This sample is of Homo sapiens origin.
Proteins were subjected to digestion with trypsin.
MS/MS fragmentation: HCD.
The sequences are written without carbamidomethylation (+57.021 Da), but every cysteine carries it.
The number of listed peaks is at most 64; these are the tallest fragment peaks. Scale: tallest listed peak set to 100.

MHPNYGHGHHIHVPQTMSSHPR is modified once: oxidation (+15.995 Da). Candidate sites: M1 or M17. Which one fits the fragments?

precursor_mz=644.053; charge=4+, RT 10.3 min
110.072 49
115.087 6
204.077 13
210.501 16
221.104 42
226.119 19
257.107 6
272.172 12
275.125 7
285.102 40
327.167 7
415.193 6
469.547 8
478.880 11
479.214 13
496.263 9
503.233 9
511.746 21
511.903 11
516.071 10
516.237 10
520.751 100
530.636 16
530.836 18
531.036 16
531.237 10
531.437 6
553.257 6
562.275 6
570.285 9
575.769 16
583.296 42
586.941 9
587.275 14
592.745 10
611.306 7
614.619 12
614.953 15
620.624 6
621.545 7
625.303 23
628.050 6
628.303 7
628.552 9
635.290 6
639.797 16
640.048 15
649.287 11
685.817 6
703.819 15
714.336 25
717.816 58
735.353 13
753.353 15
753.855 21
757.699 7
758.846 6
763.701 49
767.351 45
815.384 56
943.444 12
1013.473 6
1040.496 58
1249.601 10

M(+15.99)HPNYGHGHHIHVPQTMSSHPR, with M1 as the site. Evidence: y9^2+ at 520.751, b12^2+ at 717.816 and y9 at 1040.496. Fits M1. Does not fit M17.

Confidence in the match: 0.99
Annotated peaks: 272.172 y2, 496.263 y4, 583.296 y5, 714.336 y6, 815.384 y7, 943.444 y8, 1040.496 y9, 520.751 y9^2+, 570.285 y10^2+, 763.701 y20^3+, 285.102 b2, 592.745 b10^2+, 649.287 b11^2+, 717.816 b12^2+, 478.880 b12^3+, 767.351 b13^2+, 511.903 b13^3+, 586.941 b15^3+, 620.624 b16^3+, 511.746 y9-H2O^2+, 221.104 b2-CH4SO, 257.107 a2, 628.050 prec-CH4SO^4+, 639.797 prec-NH3^4+, 226.119 internal PQ, 275.125 internal HH, 327.167 internal PQT, 110.072 imm H, 479.214 b12^3+ M+1, 587.275 b15^3+ M+1, 628.303 prec-CH4SO^4+ M+1, 628.552 prec-CH4SO^4+ M+2, 640.048 prec-NH3^4+ M+1